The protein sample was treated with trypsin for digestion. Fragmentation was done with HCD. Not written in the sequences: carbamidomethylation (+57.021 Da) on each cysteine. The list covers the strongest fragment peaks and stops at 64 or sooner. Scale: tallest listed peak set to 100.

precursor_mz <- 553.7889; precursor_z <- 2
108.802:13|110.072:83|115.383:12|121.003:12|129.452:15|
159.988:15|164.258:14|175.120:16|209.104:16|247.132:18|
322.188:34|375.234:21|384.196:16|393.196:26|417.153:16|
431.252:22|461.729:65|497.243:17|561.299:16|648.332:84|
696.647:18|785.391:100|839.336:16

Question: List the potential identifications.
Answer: LAHHSADLSR
Posterior probability: 0.99

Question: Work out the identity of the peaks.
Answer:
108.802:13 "unassigned"|110.072:83 "imm. H"|115.383:12 "unassigned"|121.003:12 "unassigned"|129.452:15 "unassigned"|
159.988:15 "unassigned"|164.258:14 "unassigned"|175.120:16 "y1"|209.104:16 "internal AH"|247.132:18 "unassigned"|
322.188:34 "b3"|375.234:21 "y3"|384.196:16 "y7-H2O^2+"|393.196:26 "y7^2+"|417.153:16 "unassigned"|
431.252:22 "unassigned"|461.729:65 "y8^2+"|497.243:17 "y9^2+"|561.299:16 "y5"|648.332:84 "y6"|
696.647:18 "unassigned"|785.391:100 "y7"|839.336:16 "unassigned"